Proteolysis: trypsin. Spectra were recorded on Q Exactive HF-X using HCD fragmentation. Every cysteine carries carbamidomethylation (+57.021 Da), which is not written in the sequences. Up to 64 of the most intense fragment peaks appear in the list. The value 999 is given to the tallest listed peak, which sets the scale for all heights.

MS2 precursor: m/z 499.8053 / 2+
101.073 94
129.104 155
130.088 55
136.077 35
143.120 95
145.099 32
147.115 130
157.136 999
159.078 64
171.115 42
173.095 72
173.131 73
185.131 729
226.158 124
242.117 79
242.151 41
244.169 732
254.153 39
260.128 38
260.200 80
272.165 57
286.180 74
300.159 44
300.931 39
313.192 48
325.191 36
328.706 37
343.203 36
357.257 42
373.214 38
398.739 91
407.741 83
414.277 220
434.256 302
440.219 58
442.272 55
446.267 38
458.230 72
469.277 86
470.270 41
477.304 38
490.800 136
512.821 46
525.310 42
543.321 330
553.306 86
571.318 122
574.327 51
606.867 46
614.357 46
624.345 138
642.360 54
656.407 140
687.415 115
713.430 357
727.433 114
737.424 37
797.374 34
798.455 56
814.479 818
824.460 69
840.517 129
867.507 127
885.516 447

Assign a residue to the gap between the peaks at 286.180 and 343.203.
For a gap of 57.023, the match is glycine (G), with residue mass 57.021.

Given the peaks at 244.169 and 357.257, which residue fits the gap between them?
Subtraction gives 113.088, which matches the residue mass of leucine or isoleucine (L/I) (113.084).

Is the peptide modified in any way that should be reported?
None to report.

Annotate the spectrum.
a2 157.136, y8 814.479, y2 244.169, b2 185.131, y9 885.516, y7 713.430, y5 543.321, y9-H2O 2+ 434.256, y4 414.277, y1-H2O 129.104, y6 656.407, b7-H2O 624.345, p-H2O 2+ 490.800, y1 147.115, y9-H2O 867.507, y2-H2O 226.158, int(GL-CO) 143.120, y8-H2O 2+ 398.739, y8 2+ 407.741, b3 286.180, int(AT) 173.095, int(TG) 159.078, y5 2+ 272.165, y1-NH3 130.088, b7 642.360, a7 614.357, int(GLE) 300.159, y3 357.257, int(GL) 171.115, y5-H2O 525.310, b8-H2O 737.424, y6 2+ 328.706, b4-H2O 325.191, b4 343.203, int(AT-CO) 145.099

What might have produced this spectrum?
IATGLEGLPK 99%
Likely also present: ALQLQADLK (2+, m/z 500.30): y2 260.200, b3 313.192, y4 446.267, y5 574.327, y6 687.415